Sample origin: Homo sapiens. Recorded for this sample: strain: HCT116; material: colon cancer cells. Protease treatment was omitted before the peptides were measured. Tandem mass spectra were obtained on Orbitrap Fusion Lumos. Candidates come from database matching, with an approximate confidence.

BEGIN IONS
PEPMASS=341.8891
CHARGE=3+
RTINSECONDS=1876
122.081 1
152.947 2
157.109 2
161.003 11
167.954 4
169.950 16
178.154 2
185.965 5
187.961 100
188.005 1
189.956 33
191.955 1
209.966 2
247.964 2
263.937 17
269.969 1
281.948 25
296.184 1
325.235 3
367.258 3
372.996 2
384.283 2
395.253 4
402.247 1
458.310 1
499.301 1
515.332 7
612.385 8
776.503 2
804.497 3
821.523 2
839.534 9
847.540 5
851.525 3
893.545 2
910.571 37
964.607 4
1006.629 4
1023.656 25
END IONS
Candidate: RRVPGVRAL (confidence 90%)
Modifications: none; Molecular formula: C44H82N18O10; Theoretical neutral mass: 1022.6461 Da; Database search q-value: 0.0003; From protein: Taperin (TPRN, Q4KMQ1); Organism: Homo sapiens; Neutral mass: 1022.645 Da; Residues the ladder does not order: V6-R7, A8-L9
Peaks accounted for: 1023.66 precursor | 612.39 y6 | 515.33 y5 | 395.25 b3-NH3 | 804.50 b7-NH3 | 384.28 a3 | 157.11 b2²⁺ | 821.52 b7 | 296.18 b2-NH3 | 458.31 y4